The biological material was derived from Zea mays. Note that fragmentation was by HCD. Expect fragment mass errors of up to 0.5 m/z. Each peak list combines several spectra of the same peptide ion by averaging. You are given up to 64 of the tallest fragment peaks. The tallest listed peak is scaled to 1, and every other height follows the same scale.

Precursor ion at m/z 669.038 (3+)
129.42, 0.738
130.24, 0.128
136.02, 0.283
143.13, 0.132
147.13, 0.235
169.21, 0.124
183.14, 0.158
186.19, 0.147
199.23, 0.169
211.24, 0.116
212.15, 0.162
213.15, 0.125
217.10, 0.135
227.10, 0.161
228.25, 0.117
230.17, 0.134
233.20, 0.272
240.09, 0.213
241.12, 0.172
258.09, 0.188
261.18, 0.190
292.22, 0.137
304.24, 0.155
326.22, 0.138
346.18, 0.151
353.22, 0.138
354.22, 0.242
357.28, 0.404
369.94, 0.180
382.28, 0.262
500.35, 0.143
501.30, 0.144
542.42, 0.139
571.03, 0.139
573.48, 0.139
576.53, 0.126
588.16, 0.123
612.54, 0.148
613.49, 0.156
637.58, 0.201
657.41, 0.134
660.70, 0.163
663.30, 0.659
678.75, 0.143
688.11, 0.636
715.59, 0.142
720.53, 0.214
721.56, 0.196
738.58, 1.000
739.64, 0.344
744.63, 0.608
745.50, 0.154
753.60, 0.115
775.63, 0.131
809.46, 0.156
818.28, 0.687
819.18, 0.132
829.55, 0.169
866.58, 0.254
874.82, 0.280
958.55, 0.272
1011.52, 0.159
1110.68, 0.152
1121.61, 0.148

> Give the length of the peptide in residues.
Peptide length = 17 residues.

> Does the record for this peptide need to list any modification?
No.

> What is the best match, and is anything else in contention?
QEIFLTDEYKPVGKPIK 99%

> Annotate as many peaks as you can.
136.02 (imm(Y)) | 147.13 (y1) | 230.17 (a2) | 240.09 (b2-H2O) | 258.09 (b2) | 353.22 (b3-H2O) | 354.22 (b3-NH3) | 357.28 (y3) | 369.94 (y7++) | 542.42 (y5) | 637.58 (y11++) | 663.30 (precursor-H2O+++) | 688.11 (y12++) | 720.53 (y7-H2O) | 738.58 (y7) | 739.64 (y7 M+1) | 744.63 (y13++) | 818.28 (y14++) | 866.58 (y8) | 874.82 (y15++)